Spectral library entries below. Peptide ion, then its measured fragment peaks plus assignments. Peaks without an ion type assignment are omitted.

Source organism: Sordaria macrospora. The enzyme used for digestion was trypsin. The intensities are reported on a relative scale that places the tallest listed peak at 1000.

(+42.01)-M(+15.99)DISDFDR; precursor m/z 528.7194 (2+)
86.097 = 145 imm L/I
120.080 = 38 imm F
158.092 = 21 y_1-17
162.058 = 118 a_1
175.119 = 262 y_1
190.053 = 1000 b_1
201.123 = 195 int(IS)
229.118 = 34 int(DI)
241.081 = 72 b_2-64
263.102 = 15 int(DF)
273.120 = 49 y_2-17
287.069 = 31 b_2-18
290.146 = 30 y_2
305.079 = 362 b_2
316.151 = 21 int(DIS)
390.168 = 47 a_3
420.188 = 32 y_3-17
431.177 = 11 int(DISD)
437.214 = 333 y_3
465.162 = 15 int(SDFD)
496.719 = 13 prec-64(2+)
535.215 = 10 y_4-17
552.240 = 110 y_4
621.263 = 12 y_5-18
622.246 = 16 y_5-17
639.271 = 806 y_5
752.357 = 215 y_6
849.371 = 32 y_7-18
850.357 = 18 y_7-17
867.384 = 616 y_7
ID confidence: 99%

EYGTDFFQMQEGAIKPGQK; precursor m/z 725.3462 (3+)
159.076 = 61 int(GT)
226.155 = 50 int(KP)
235.107 = 67 int(DF-28)
256.093 = 149 int(GTD-18)
258.108 = 60 int(QE)
263.102 = 63 int(DF)
265.118 = 571 a_2
267.150 = 69 int(FF-28)
274.103 = 73 int(GTD)
276.133 = 192 int(FQ)
283.139 = 60 int(PGQ)
293.114 = 22 b_2
295.142 = 53 int(FF)
332.124 = 57 b_3-18
332.192 = 58 y_3
364.151 = 26 int(TDF)
411.236 = 50 y_4-18
412.222 = 41 y_4-17
421.170 = 24 int(GTDF)
423.201 = 72 int(FFQ)
429.245 = 1000 y_4
433.172 = 139 b_4-18
517.210 = 25 int(QMQE)
519.783 = 47 y_10-17(2+)
538.230 = 32 int(DFFQ)
548.200 = 125 b_5-18
557.340 = 324 y_5
670.425 = 155 y_6
695.265 = 26 b_6-18
731.377 = 65 y_13(2+)
741.453 = 71 y_7
798.484 = 475 y_8
804.909 = 42 y_14(2+)
927.527 = 400 y_9
1038.563 = 131 y_10-17
1055.585 = 231 y_10
1186.621 = 393 y_11
1314.684 = 149 y_12
1461.751 = 25 y_13
ID confidence: 99%